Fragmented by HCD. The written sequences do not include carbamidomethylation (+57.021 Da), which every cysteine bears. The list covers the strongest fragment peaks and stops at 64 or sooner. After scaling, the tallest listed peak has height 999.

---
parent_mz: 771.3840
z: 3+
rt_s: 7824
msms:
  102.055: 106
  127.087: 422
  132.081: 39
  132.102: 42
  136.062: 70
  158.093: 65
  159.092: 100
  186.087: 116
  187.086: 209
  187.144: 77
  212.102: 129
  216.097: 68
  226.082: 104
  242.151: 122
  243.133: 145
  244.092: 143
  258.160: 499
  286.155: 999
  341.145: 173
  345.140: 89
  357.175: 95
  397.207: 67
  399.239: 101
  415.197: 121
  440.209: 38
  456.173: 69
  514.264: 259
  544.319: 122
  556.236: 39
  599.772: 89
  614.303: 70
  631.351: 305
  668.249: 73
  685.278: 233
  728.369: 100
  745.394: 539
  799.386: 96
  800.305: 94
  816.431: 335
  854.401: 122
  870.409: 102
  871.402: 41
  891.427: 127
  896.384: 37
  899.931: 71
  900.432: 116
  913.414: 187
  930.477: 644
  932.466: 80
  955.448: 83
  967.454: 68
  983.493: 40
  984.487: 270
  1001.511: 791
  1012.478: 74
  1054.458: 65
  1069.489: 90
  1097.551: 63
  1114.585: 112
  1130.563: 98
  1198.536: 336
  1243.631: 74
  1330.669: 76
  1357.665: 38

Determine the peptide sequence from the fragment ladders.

The precursor at m/z 771.3840 with charge 3+ has a neutral mass of 2311.130 Da.

y-ion series, C-terminus onward, starting at 19.018 (water plus a proton):
y1 132.102: +113.084 = L/I
y ion 544.319: +412.217 = a gap, left open
y ion 631.351: +87.032 = S
y ion 745.394: +114.043 = N
y ion 816.431: +71.037 = A
y ion 930.477: +114.046 = N
y ion 1001.511: +71.034 = A
y ion 1114.585: +113.074 = L/I
y ion 1243.631: +129.046 = E
y ion 1357.665: +114.034 = N
From the last y ion to the whole peptide (MH+): 954.47 = a gap, left open

Beginning at a proton (1.007), read the b ions from the N-terminus:
b2 286.155: +285.148 = a gap (could be E + R, or V + W, in either order)
b3 399.239: +113.084 = L/I
b4 514.264: +115.025 = D
b ion 854.401: +340.137 = a gap, left open
b ion 955.448: +101.047 = T
b ion 1069.489: +114.041 = N
b ion 1198.536: +129.047 = E

The steps fix <285.148>LD<340.137>TNELANANS<412.217>L, where a mass stands for residues that they leave open. L is written for L/I.

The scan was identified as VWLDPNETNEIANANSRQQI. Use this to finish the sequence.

The gap of 285.148 is VW, calculated 285.148.
The gap of 340.137 is PNE, calculated 340.138.
The gap of 412.217 is RQQ, calculated 412.218.
The whole peptide comes to 2311.119 Da, against 2311.130 measured.

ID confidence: very high, 99%
Fragment ions: {"286.155": "b2", "1001.511": "y9", "930.477": "y8", "745.394": "y6", "258.160": "a2", "1198.536": "b10", "816.431": "y7", "631.351": "y5", "984.487": "y9-NH3", "514.264": "b4", "685.278": "internal PNETNE", "341.145": "internal PNE", "243.133": "y2-NH3", "244.092": "internal NE", "212.102": "internal PN", "891.427": "y16-NH3^2", "242.151": "y2-H2O", "544.319": "y4", "854.401": "b7", "415.197": "internal WLD", "186.087": "internal AN", "900.432": "y16^2 iso1", "1114.585": "y10", "102.055": "immonium E", "226.082": "internal NE-H2O", "399.239": "b3", "728.369": "y6-NH3", "159.092": "immonium W", "357.175": "internal NEI", "1069.489": "b9", "345.140": "internal NET", "955.448": "b8", "1243.631": "y11", "899.931": "y16^2", "456.173": "internal DPNE", "216.097": "internal TN", "158.093": "internal AN-CO", "132.102": "y1", "983.493": "y9-H2O", "556.236": "internal PNETN", "1357.665": "y12"}